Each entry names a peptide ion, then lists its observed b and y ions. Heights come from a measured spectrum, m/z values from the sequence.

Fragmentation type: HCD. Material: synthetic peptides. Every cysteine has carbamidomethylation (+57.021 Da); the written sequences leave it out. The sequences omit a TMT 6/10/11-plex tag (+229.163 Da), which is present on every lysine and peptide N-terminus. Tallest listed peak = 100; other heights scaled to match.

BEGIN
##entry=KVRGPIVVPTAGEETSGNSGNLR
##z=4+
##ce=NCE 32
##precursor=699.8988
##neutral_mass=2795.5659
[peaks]
288.203   3 = y2
402.246   2 = y3
403.613   5 = b7³⁺
421.802   2 = b3²⁺
436.636   18 = b8³⁺
453.225   2 = y9²⁺
459.267   15 = y4
468.987   6 = b9³⁺
502.669   11 = b10³⁺
526.348   7 = b11³⁺
545.355   22 = b12³⁺
546.299   16 = y5
555.382   3 = b6²⁺
588.370   22 = b13³⁺
604.916   27 = b7²⁺
631.384   20 = b14³⁺
654.450   100 = b8²⁺
660.342   17 = y6
665.066   4 = b15³⁺
717.364   52 = y7
745.348   5 = y15²⁺
753.500   37 = b10²⁺
789.019   32 = b11²⁺
804.396   51 = y8
817.530   43 = b12²⁺
882.051   41 = b13²⁺
905.444   39 = y9
946.572   18 = b14²⁺
997.096   3 = b15²⁺
1034.486   12 = y10
1163.529   2 = y11
1220.550   5 = y12
1291.587   3 = y13
1307.893   3 = b8
END

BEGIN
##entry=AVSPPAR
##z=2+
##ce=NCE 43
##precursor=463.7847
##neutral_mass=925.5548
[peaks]
175.119   66 = y1
246.156   3 = y2
301.207   35 = b1
343.209   5 = y3
400.276   39 = b2
440.262   28 = y4
487.308   100 = b3
527.294   14 = y5
584.361   2 = b4
626.362   10 = y6
END

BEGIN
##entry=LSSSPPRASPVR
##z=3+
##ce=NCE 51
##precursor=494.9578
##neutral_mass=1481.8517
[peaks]
175.119   100 = y1
186.124   4 = y3²⁺
274.187   3 = y2
343.254   48 = b1
371.240   15 = y3
391.735   1 = y7²⁺
430.286   51 = b2
440.262   6 = y8²⁺
458.272   13 = y4
477.782   13 = b7²⁺
483.778   1 = y9²⁺
513.301   3 = b8²⁺
517.318   55 = b3
527.294   2 = y10²⁺
529.309   24 = y5
556.817   5 = b9²⁺
604.350   47 = b4
605.343   14 = b10²⁺
END

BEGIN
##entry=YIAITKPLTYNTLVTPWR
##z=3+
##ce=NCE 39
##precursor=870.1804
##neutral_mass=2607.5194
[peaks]
175.119   52 = y1
393.234   100 = b1
458.251   27 = y3
506.318   65 = b2
559.299   22 = y4
574.876   80 = b6²⁺
577.355   80 = b3
658.367   15 = y5
679.944   23 = b8²⁺
690.439   36 = b4
730.468   26 = b9²⁺
791.486   17 = b5
869.021   23 = b11²⁺
872.499   18 = y7
919.545   44 = b12²⁺
960.051   18 = y14²⁺
976.087   27 = b13²⁺
986.542   16 = y8
1016.593   15 = y15²⁺
1025.621   23 = b14²⁺
1052.112   19 = y16²⁺
1149.605   18 = y9
1250.653   13 = y10
1460.790   92 = y12
END

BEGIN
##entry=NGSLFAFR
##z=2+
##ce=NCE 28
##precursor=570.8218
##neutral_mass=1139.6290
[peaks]
175.119   100 = y1
322.187   6 = y2
344.213   25 = b1
393.224   5 = y3
401.235   6 = b2
488.267   11 = b3
540.293   5 = y4
601.351   31 = b4
653.377   3 = y5
740.409   3 = y6
748.419   27 = b5
797.430   12 = y7
819.456   48 = b6
966.525   27 = b7
END

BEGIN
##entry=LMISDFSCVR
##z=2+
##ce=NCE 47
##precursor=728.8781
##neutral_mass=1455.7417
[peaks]
175.119   95 = y1
274.187   19 = y2
343.254   100 = b1
434.218   11 = y3
474.295   82 = b2
521.250   10 = y4
587.379   25 = b3
668.318   74 = y5
674.411   11 = b4
783.345   4 = y6
789.438   68 = b5
870.377   7 = y7
936.506   7 = b6
983.461   4 = y8
1023.538   5 = b7
1114.502   7 = y9
END

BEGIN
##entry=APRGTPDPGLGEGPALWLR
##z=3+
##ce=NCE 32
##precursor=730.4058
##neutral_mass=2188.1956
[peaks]
175.119   3 = y1
301.207   1 = b1
462.759   100 = b7²⁺
539.796   2 = b9²⁺
596.338   3 = b10²⁺
624.849   1 = b11²⁺
633.354   2 = y12²⁺
689.370   4 = b12²⁺
717.881   2 = b13²⁺
755.456   2 = y6
801.925   3 = b15²⁺
812.478   4 = y7
858.468   3 = b16²⁺
924.510   2 = b7
998.542   3 = y9
1265.700   15 = y12
END

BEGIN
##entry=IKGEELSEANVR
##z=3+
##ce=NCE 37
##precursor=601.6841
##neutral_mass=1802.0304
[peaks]
175.119   64 = y1
274.187   7 = y2
343.254   19 = b1
350.760   13 = b2²⁺
379.270   9 = b3²⁺
388.230   4 = y3
443.792   36 = b4²⁺
459.267   47 = y4
508.313   71 = b5²⁺
564.855   42 = b6²⁺
588.310   9 = y5
608.371   40 = b7²⁺
672.892   100 = b8²⁺
675.342   31 = y6
708.411   60 = b9²⁺
730.899   52 = y11²⁺
765.432   67 = b10²⁺
788.426   36 = y7
814.967   31 = b11²⁺
886.576   2 = b4
917.469   22 = y8
1015.619   4 = b5
1046.511   8 = y9
1103.533   26 = y10
1128.703   2 = b6
END

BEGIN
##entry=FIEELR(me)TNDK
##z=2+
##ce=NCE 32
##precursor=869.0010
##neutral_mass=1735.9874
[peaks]
376.276   100 = y1
377.239   16 = b1
438.759   2 = y5²⁺
490.323   10 = b2
491.303   4 = y2
495.301   21 = y6²⁺
559.822   15 = y7²⁺
605.346   5 = y3
619.365   12 = b3
624.343   4 = y8²⁺
680.885   3 = y9²⁺
681.367   65 = b9²⁺
706.393   10 = y4
748.408   13 = b4
861.492   6 = b5
989.594   11 = y6
1031.609   2 = b6
1118.637   4 = y7
1246.699   3 = b8
1247.679   5 = y8
1360.763   6 = y9
1361.726   54 = b9
END